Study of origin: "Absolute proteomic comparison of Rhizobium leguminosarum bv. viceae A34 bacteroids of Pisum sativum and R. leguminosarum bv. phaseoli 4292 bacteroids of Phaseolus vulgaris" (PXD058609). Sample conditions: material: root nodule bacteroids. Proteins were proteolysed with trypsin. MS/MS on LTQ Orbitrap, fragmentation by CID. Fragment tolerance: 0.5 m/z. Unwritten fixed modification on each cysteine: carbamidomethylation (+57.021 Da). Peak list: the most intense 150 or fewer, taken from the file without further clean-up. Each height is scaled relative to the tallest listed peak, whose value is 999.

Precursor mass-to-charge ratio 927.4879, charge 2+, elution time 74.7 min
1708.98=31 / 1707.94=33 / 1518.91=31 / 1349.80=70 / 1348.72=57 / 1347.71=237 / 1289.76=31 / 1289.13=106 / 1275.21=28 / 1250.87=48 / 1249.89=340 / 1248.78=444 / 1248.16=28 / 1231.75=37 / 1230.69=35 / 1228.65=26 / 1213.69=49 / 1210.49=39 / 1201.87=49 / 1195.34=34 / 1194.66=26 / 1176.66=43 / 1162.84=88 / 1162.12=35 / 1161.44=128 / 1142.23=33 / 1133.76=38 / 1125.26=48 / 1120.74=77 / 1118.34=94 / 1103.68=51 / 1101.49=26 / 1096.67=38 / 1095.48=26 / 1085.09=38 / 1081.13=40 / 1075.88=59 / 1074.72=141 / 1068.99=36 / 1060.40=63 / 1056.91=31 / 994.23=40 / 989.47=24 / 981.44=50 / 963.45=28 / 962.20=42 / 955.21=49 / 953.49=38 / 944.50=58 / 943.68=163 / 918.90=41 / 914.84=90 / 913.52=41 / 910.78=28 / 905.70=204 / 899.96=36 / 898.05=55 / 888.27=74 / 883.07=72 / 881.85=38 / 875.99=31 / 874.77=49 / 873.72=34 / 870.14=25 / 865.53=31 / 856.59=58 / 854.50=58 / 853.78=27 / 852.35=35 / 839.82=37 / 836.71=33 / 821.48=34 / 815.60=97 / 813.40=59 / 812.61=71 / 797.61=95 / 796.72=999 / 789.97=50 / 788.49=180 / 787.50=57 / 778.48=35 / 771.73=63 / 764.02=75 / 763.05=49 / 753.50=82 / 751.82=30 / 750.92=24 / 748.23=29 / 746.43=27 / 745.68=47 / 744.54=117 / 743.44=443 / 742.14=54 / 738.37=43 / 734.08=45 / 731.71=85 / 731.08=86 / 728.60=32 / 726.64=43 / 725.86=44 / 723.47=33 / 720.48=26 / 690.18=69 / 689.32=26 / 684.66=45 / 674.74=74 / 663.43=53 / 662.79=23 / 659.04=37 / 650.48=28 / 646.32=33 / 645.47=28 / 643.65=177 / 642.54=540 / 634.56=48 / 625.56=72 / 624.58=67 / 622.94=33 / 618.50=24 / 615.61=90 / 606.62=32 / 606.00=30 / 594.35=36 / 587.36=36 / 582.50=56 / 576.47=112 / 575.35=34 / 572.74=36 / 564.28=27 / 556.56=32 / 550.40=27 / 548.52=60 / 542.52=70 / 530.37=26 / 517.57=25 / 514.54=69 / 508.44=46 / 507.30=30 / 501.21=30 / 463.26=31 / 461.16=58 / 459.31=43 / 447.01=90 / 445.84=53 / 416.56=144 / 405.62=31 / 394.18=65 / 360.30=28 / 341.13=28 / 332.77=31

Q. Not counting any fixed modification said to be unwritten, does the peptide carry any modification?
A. The answer is no.

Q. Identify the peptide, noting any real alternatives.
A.
1. FDMIVSSMSITPERLK	90%

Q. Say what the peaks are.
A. 416.56 y3, 642.54 y5, 743.44 y6, 856.59 y7, 943.68 y8, 1074.72 y9, 1248.78 y11, 1347.71 y12, 731.08 y13^2, 796.72 y14^2, 394.18 b3, 507.30 b4, 1707.94 b15, 1231.75 y11-17, 1194.66 b11-18, 643.65 y5 isotope, 744.54 y6 isotope, 944.50 y8 isotope, 1075.88 y9 isotope, 1249.89 y11 isotope, 1348.72 y12 isotope, 1708.98 b15 isotope

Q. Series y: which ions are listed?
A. y3, y5, y6, y7, y8, y9, y11, y12, y13 and y14.